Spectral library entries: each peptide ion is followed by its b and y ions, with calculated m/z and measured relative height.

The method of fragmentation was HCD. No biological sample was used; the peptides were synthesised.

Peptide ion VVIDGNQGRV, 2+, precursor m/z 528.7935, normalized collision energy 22
m/z: 199.14 | I: 71 (b2)
m/z: 274.19 | I: 1 (y2)
m/z: 312.23 | I: 15 (b3)
m/z: 331.21 | I: 6 (y3)
m/z: 427.26 | I: 9 (b4)
m/z: 429.73 | I: 79 (y8^2+)
m/z: 459.27 | I: 4 (y4)
m/z: 470.25 | I: 14 (b9^2+)
m/z: 479.26 | I: 11 (y9^2+)
m/z: 484.28 | I: 2 (b5)
m/z: 573.31 | I: 4 (y5)
m/z: 598.32 | I: 1 (b6)
m/z: 630.33 | I: 20 (y6)
m/z: 726.38 | I: 2 (b7)
m/z: 745.36 | I: 51 (y7)
m/z: 858.44 | I: 100 (y8)
m/z: 957.51 | I: 4 (y9)

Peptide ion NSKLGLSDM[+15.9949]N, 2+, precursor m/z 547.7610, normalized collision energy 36
m/z: 133.06 | I: 100 (y1)
m/z: 202.08 | I: 31 (b2)
m/z: 280.10 | I: 75 (y2)
m/z: 330.18 | I: 21 (b3)
m/z: 395.12 | I: 19 (y3)
m/z: 408.22 | I: 13 (b8^2+)
m/z: 443.26 | I: 44 (b4)
m/z: 482.16 | I: 12 (y4)
m/z: 500.28 | I: 24 (b5)
m/z: 595.24 | I: 4 (y5)
m/z: 613.37 | I: 22 (b6)
m/z: 652.26 | I: 5 (y6)
m/z: 700.40 | I: 11 (b7)
m/z: 765.34 | I: 7 (y7)
m/z: 815.43 | I: 53 (b8)
m/z: 893.44 | I: 15 (y8)
m/z: 962.46 | I: 5 (b9)
m/z: 980.47 | I: 9 (y9)

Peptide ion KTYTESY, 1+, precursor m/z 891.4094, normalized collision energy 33
m/z: 182.08 | I: 37 (y1)
m/z: 230.15 | I: 22 (b2)
m/z: 269.11 | I: 56 (y2)
m/z: 393.21 | I: 47 (b3)
m/z: 494.26 | I: 24 (b4)
m/z: 499.20 | I: 24 (y4)
m/z: 623.30 | I: 100 (b5)
m/z: 710.34 | I: 48 (b6)

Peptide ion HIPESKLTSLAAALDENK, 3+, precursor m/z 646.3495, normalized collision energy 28
m/z: 147.11 | I: 3 (y1)
m/z: 251.15 | I: 69 (b2)
m/z: 261.16 | I: 5 (y2)
m/z: 390.20 | I: 3 (y3)
m/z: 403.23 | I: 3 (b7^2+)
m/z: 505.23 | I: 5 (y4)
m/z: 553.81 | I: 2 (b10^2+)
m/z: 589.33 | I: 2 (b11^2+)
m/z: 618.31 | I: 5 (y5)
m/z: 624.85 | I: 3 (b12^2+)
m/z: 660.37 | I: 1 (b13^2+)
m/z: 689.35 | I: 9 (y6)
m/z: 730.90 | I: 7 (y14^2+)
m/z: 760.38 | I: 16 (y7)
m/z: 795.42 | I: 2 (y15^2+)
m/z: 805.46 | I: 1 (b7)
m/z: 831.42 | I: 20 (y8)
m/z: 843.95 | I: 100 (y16^2+)
m/z: 900.49 | I: 5 (y17^2+)
m/z: 944.50 | I: 6 (y9)
m/z: 1031.54 | I: 9 (y10)
m/z: 1132.58 | I: 9 (y11)
m/z: 1245.67 | I: 4 (y12)

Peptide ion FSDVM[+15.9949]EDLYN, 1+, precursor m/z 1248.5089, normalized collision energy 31
m/z: 235.11 | I: 16 (b2)
m/z: 350.13 | I: 100 (b3)
m/z: 449.20 | I: 44 (b4)
m/z: 596.24 | I: 25 (b5)
m/z: 725.28 | I: 15 (b6)
m/z: 840.31 | I: 59 (b7)
m/z: 953.39 | I: 15 (b8)

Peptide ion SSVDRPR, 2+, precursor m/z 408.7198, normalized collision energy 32
m/z: 175.07 | I: 85 (b2)
m/z: 175.12 | I: 96 (y1)
m/z: 272.17 | I: 100 (y2)
m/z: 321.69 | I: 42 (y5^2+)
m/z: 365.20 | I: 69 (y6^2+)
m/z: 389.17 | I: 15 (b4)
m/z: 428.27 | I: 27 (y3)
m/z: 543.30 | I: 35 (y4)
m/z: 545.27 | I: 38 (b5)
m/z: 729.40 | I: 12 (y6)

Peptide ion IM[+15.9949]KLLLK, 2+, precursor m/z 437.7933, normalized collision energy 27
m/z: 147.11 | I: 47 (y1)
m/z: 260.20 | I: 19 (y2)
m/z: 261.13 | I: 18 (b2)
m/z: 307.73 | I: 1 (y5^2+)
m/z: 364.74 | I: 2 (b6^2+)
m/z: 373.28 | I: 13 (y3)
m/z: 381.25 | I: 63 (y6^2+)
m/z: 389.22 | I: 10 (b3)
m/z: 486.36 | I: 22 (y4)
m/z: 502.31 | I: 15 (b4)
m/z: 614.46 | I: 100 (y5)
m/z: 615.39 | I: 20 (b5)
m/z: 728.47 | I: 20 (b6)
m/z: 761.50 | I: 61 (y6)

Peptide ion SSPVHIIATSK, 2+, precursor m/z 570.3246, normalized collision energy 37
m/z: 147.11 | I: 31 (y1)
m/z: 175.07 | I: 16 (b2)
m/z: 234.14 | I: 39 (y2)
m/z: 272.12 | I: 10 (b3)
m/z: 335.19 | I: 29 (y3)
m/z: 371.19 | I: 3 (b4)
m/z: 385.23 | I: 100 (y7^2+)
m/z: 406.23 | I: 31 (y4)
m/z: 434.77 | I: 15 (y8^2+)
m/z: 483.29 | I: 42 (y9^2+)
m/z: 508.25 | I: 24 (b5)
m/z: 519.31 | I: 63 (y5)
m/z: 526.81 | I: 10 (y10^2+)
m/z: 621.34 | I: 19 (b6)
m/z: 632.40 | I: 57 (y6)
m/z: 734.42 | I: 7 (b7)
m/z: 769.46 | I: 71 (y7)
m/z: 805.46 | I: 6 (b8)
m/z: 868.53 | I: 16 (y8)
m/z: 906.50 | I: 1 (b9)
m/z: 965.58 | I: 17 (y9)

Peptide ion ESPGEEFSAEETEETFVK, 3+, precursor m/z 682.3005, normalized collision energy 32
m/z: 147.11 | I: 100 (y1)
m/z: 197.13 | I: 19 (y3^2+)
m/z: 217.08 | I: 44 (b2)
m/z: 246.18 | I: 49 (y2)
m/z: 371.16 | I: 14 (b4)
m/z: 393.25 | I: 13 (y3)
m/z: 427.22 | I: 10 (y7^2+)
m/z: 494.30 | I: 13 (y4)
m/z: 500.20 | I: 25 (b5)
m/z: 623.34 | I: 31 (y5)
m/z: 629.24 | I: 69 (b6)
m/z: 752.38 | I: 31 (y6)
m/z: 853.43 | I: 61 (y7)
m/z: 863.34 | I: 13 (b8)
m/z: 934.38 | I: 16 (b9)
m/z: 982.47 | I: 35 (y8)
m/z: 1111.52 | I: 18 (y9)
m/z: 1182.55 | I: 18 (y10)

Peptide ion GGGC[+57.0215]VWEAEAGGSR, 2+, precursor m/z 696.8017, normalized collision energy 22
m/z: 262.15 | I: 2 (y2)
m/z: 319.17 | I: 4 (y3)
m/z: 332.10 | I: 17 (b4)
m/z: 376.19 | I: 17 (y4)
m/z: 431.17 | I: 36 (b5)
m/z: 447.23 | I: 18 (y5)
m/z: 576.27 | I: 20 (y6)
m/z: 611.27 | I: 7 (y11^2+)
m/z: 617.25 | I: 24 (b6)
m/z: 639.78 | I: 4 (y12^2+)
m/z: 647.31 | I: 40 (y7)
m/z: 746.29 | I: 16 (b7)
m/z: 776.35 | I: 49 (y8)
m/z: 817.33 | I: 10 (b8)
m/z: 946.37 | I: 10 (b9)
m/z: 962.43 | I: 100 (y9)
m/z: 1017.41 | I: 10 (b10)
m/z: 1061.50 | I: 21 (y10)
m/z: 1074.43 | I: 3 (b11)

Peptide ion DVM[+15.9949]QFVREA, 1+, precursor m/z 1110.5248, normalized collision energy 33
m/z: 215.10 | I: 94 (b2)
m/z: 362.14 | I: 44 (b3)
m/z: 375.20 | I: 75 (y3)
m/z: 474.27 | I: 50 (y4)
m/z: 490.20 | I: 62 (b4)
m/z: 621.34 | I: 50 (y5)
m/z: 637.27 | I: 69 (b5)
m/z: 749.39 | I: 88 (y6)
m/z: 995.50 | I: 100 (y8)

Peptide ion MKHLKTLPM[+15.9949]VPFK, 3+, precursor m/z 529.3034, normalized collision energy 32
m/z: 147.11 | I: 36 (y1)
m/z: 260.14 | I: 36 (b2)
m/z: 294.18 | I: 14 (y2)
m/z: 319.69 | I: 8 (b5^2+)
m/z: 367.70 | I: 76 (y6^2+)
m/z: 370.22 | I: 9 (b6^2+)
m/z: 391.23 | I: 91 (y3)
m/z: 397.20 | I: 11 (b3)
m/z: 424.24 | I: 3 (y7^2+)
m/z: 426.76 | I: 37 (b7^2+)
m/z: 475.29 | I: 5 (b8^2+)
m/z: 490.30 | I: 20 (y4)
m/z: 510.29 | I: 21 (b4)
m/z: 538.81 | I: 6 (y9^2+)
m/z: 548.80 | I: 11 (b9^2+)
m/z: 595.35 | I: 8 (y10^2+)
m/z: 598.34 | I: 12 (b10^2+)
m/z: 637.34 | I: 10 (y5)
m/z: 638.38 | I: 11 (b5)
m/z: 646.86 | I: 4 (b11^2+)
m/z: 663.88 | I: 61 (y11^2+)
m/z: 720.40 | I: 4 (b12^2+)
m/z: 727.93 | I: 12 (y12^2+)
m/z: 734.39 | I: 100 (y6)
m/z: 739.43 | I: 7 (b6)
m/z: 847.47 | I: 11 (y7)
m/z: 852.51 | I: 10 (b7)
m/z: 948.52 | I: 17 (y8)
m/z: 1076.62 | I: 14 (y9)
m/z: 1096.60 | I: 3 (b9)
m/z: 1189.70 | I: 4 (y10)
m/z: 1195.67 | I: 2 (b10)